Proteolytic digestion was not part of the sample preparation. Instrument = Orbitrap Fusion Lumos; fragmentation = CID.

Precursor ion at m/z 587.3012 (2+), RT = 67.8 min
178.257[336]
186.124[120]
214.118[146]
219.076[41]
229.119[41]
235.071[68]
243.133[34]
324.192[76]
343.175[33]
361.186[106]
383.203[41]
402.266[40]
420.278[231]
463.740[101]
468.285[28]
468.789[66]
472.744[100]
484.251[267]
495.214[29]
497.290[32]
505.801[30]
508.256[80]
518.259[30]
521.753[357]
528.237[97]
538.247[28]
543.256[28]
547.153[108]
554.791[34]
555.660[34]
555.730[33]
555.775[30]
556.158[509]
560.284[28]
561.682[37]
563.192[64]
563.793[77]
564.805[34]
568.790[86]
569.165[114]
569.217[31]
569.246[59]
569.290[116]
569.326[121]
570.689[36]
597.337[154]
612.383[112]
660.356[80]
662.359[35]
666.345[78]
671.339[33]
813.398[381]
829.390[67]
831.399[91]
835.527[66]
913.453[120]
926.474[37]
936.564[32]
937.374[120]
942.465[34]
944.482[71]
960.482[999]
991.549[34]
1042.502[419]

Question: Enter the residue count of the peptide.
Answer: The peptide is 9 residues long.

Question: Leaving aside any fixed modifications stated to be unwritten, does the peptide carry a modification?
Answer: No.

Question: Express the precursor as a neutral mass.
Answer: The m/z less the proton mass (1.00728), all multiplied by 2, is 1172.588 Da.

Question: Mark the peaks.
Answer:
960.48: y7
1042.50: b8
521.75: b8^2+
214.12: b2
186.12: a2
913.45: b7
361.19: b3
508.26: b4
666.35: y5
243.13: y2-18
942.47: y7-18
343.18: b3-18
538.25: y4

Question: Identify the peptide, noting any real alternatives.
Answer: NVFFKNYEI
Estimated probability: 99%
Could also be: nothing close

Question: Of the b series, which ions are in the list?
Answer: b2, b3, b4, b7 and b8.

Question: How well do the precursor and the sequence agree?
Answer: Calculated m/z: 587.3006; error: +1.1 ppm.